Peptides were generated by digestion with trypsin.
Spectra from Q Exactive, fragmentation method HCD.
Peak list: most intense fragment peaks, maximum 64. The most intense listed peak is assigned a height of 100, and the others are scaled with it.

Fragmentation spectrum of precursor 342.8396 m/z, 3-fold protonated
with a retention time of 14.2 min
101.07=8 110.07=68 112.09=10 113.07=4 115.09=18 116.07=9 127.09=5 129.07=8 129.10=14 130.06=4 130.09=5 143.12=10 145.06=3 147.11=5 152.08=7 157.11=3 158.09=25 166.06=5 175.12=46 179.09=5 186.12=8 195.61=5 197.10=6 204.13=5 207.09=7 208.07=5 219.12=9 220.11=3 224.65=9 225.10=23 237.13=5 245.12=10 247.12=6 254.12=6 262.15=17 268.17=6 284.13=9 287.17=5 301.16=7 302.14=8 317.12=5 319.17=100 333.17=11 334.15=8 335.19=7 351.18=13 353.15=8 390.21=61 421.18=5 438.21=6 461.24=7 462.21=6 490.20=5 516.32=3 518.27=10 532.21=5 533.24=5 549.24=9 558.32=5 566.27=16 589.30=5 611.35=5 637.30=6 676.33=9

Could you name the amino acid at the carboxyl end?
Arginine, symbol R.

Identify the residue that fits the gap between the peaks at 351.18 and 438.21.
The observed gap, 87.03, agrees with the residue mass of serine (S), 87.03.

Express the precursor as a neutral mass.
1025.497 Da, where the mass equals 3 times (m/z − 1.00728).

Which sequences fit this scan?
NVHSAGAAGSR
ID confidence: 99%

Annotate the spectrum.
101.07,int. AG-CO
110.07,immonium H
112.09,immonium R-NH3
129.07,int. AG
145.06,int. GS
157.11,y1-H2O
158.09,y1-NH3
175.12,y1
186.12,a2
195.61,y4 2+
197.10,int. HS-CO
207.09,int. HS-H2O
225.10,int. HS
237.13,int. VH
245.12,y2-NH3
262.15,y2
301.16,y3-H2O
302.14,y3-NH3
319.17,y3
333.17,b3-H2O
334.15,b3-NH3
351.18,b3
353.15,int. HSAG
390.21,y4
421.18,b4-NH3
438.21,b4
461.24,y5
518.27,y6
549.24,b6-NH3
566.27,b6
589.30,y7
637.30,b7
676.33,y8

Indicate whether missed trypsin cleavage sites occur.
Zero.

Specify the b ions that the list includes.
b3, b4, b6 and b7.

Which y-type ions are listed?
y1, y2, y3, y4, y5, y6, y7 and y8.

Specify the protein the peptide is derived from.
Isoform 2 of Inter-alpha-trypsin inhibitor heavy chain H4 (ITIH4, Q14624-2, Homo sapiens), residues 617 to 627; number of other genes with the same peptide: 1.